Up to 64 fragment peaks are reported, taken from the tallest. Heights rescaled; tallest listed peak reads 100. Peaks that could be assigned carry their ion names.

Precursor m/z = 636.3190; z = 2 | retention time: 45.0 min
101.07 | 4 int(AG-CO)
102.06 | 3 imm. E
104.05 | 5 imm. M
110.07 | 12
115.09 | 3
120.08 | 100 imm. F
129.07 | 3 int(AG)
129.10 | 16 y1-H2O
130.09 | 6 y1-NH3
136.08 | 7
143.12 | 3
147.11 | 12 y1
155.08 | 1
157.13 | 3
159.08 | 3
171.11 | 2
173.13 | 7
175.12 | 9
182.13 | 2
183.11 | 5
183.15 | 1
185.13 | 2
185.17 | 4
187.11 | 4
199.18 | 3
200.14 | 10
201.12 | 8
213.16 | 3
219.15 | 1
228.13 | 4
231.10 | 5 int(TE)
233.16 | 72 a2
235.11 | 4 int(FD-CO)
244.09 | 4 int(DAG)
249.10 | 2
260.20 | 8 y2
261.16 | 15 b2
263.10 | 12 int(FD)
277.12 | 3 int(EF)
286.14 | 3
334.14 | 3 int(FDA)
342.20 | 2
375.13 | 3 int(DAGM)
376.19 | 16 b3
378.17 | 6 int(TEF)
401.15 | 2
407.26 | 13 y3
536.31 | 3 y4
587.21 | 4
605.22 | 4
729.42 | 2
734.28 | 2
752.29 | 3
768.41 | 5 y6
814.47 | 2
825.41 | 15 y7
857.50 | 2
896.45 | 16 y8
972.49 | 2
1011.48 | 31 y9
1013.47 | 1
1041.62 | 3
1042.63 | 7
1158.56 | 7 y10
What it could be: {"IFDAGMTEFLK": 0.99}
Modifications: none
Formula: C59H90N12O17S
Calculated monoisotopic mass: 1270.6268 Da
Mass error: -2.6 ppm
Intensity explained: 74%
Backbone bonds with an ion: 9 of 10
Measured neutral mass: 1270.623 Da

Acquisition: Proteins were cut into peptides with trypsin. Data acquired on Q Exactive.